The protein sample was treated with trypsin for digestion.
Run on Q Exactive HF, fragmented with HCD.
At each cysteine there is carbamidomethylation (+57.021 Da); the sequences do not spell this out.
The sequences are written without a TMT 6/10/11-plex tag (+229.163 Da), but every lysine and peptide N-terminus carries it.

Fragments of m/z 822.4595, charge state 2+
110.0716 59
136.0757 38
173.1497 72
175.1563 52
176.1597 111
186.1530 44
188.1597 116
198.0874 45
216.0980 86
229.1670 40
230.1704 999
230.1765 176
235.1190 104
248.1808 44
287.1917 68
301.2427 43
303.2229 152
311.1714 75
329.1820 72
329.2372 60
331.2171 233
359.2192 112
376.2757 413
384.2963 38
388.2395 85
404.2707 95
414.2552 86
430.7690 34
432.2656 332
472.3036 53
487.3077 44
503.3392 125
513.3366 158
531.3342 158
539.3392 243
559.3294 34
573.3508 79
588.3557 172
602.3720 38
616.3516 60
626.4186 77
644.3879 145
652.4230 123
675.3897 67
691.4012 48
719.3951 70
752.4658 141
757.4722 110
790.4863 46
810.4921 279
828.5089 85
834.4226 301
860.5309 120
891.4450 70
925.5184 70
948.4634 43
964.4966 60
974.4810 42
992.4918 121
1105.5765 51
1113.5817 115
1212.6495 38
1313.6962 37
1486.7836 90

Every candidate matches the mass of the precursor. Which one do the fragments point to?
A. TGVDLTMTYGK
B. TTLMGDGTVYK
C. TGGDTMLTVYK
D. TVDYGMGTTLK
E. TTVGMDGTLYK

TTVGMDGTLYK, listed as E. Matched b and y ions per candidate: 5 for A, 7 for B, 6 for C, 3 for D and 17 for E.

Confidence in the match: high
Assignments: 136.0757 Imm-Y | 230.1704 whole tag | 303.2229 a1 | 331.2171 b1 | 376.2757 y1 | 404.2707 a2 | 414.2552 b2-H2O | 432.2656 b2 | 503.3392 a3 | 531.3342 b3 | 539.3392 y2 | 588.3557 b4 | 652.4230 y3 | 691.4012 a5 | 719.3951 b5 | 810.4921 y5 | 834.4226 b6 | 891.4450 b7 | 925.5184 y6 | 964.4966 a8 | 974.4810 b8-H2O | 992.4918 b8 | 1105.5765 b9 | 1113.5817 y8 | 1212.6495 y9 | 1313.6962 y10